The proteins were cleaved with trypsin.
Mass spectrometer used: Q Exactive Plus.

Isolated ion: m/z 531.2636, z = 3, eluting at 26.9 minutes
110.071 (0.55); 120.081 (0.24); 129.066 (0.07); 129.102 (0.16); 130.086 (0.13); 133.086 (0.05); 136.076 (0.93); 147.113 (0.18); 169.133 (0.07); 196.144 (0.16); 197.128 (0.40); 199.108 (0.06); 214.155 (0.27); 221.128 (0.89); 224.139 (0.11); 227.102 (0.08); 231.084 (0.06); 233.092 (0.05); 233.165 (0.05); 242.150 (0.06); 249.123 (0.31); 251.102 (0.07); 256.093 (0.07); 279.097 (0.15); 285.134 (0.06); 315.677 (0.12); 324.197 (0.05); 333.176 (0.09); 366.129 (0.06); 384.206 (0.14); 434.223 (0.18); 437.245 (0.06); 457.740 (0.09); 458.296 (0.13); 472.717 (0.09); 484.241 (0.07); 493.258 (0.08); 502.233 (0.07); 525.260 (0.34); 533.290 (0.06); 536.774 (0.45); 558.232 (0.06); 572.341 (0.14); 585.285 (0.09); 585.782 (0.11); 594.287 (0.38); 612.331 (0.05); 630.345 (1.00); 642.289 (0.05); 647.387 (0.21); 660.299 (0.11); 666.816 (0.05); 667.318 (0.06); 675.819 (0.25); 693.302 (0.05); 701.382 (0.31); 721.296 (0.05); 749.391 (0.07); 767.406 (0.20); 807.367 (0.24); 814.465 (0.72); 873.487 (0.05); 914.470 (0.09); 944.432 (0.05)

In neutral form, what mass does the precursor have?
1590.769 Da [(m/z − 1.00728) × 3].

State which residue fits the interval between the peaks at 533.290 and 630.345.
Difference 97.055, in line with proline (P) (residue mass 97.053).

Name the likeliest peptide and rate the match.
QLYDSAFHPVTGEK
Estimated probability: 0.99

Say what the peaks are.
[(147.113, "y1"), (333.176, "y3"), (434.223, "y4"), (533.290, "y5"), (630.345, "y6"), (315.677, "y6++"), (767.406, "y7"), (384.206, "y7++"), (914.470, "y8"), (457.740, "y8++"), (493.258, "y9++"), (536.774, "y10++"), (594.287, "y11++"), (675.819, "y12++"), (242.150, "b2"), (129.102, "y1-H2O"), (130.086, "y1-NH3"), (612.331, "y6-H2O"), (749.391, "y7-H2O"), (585.285, "y11-H2O++"), (666.816, "y12-H2O++"), (224.139, "b2-H2O"), (502.233, "b4-H2O"), (660.299, "b6-H2O"), (807.367, "b7-H2O"), (944.432, "b8-H2O"), (472.717, "b8-H2O++"), (214.155, "a2"), (525.260, "p-H2O+++"), (169.133, "int PV-CO"), (197.128, "int PV"), (251.102, "int YD-CO"), (279.097, "int YD"), (285.134, "int FH"), (366.129, "int YDS"), (484.241, "int PVTGE"), (110.071, "imm H"), (120.081, "imm F"), (136.076, "imm Y"), (585.782, "y11-H2O++ M+1"), (667.318, "y12-H2O++ M+1")]
Looks chimeric with: TFIENPTIK, 2+, precursor 531.80. Ions: b2 249.123, y4 458.296, y5 572.341, y6 701.382, y7 814.465